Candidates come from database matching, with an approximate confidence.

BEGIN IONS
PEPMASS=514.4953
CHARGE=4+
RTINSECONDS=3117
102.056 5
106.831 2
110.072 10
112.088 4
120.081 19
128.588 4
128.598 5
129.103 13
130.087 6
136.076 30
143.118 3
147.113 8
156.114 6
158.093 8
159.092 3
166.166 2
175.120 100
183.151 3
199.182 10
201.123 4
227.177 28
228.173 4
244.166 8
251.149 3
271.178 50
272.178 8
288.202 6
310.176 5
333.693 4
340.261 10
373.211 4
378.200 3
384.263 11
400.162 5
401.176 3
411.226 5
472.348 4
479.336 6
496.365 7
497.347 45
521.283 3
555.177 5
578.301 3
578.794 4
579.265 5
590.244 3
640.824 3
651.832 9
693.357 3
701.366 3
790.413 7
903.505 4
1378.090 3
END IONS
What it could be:
* M(+15.99)YDEVVFDHLHEITYK | 99%
Monoisotopic mass: 2053.9455 Da | Error: +3.2 ppm | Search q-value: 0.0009 | Organism: Saccharomyces cerevisiae | Measured neutral mass: 2053.952 Da | Order taken from the database: M1-E4, D8-H9, H11-I13
Fragment ions: Imm-Y (136.076), Imm-F (120.081), y1-H2O (129.103), Imm-H (110.072), y10 2+ (651.832), y1 (147.113), y6 (790.413), y1-NH3 (130.087), internal FDH (400.162), Imm-E (102.056), b4 (555.177), y2 (310.176), y3 (411.226), y7 (903.505), y9 2+ (578.301), y11 2+ (701.366)

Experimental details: Species: Saccharomyces cerevisiae. Experimental condition: material: mitochondria; genotype: wild type; method: Orbitrap Exploris 480, DDA positive mode. Enzyme used for proteolysis: trypsin. Note that fragmentation was by HCD.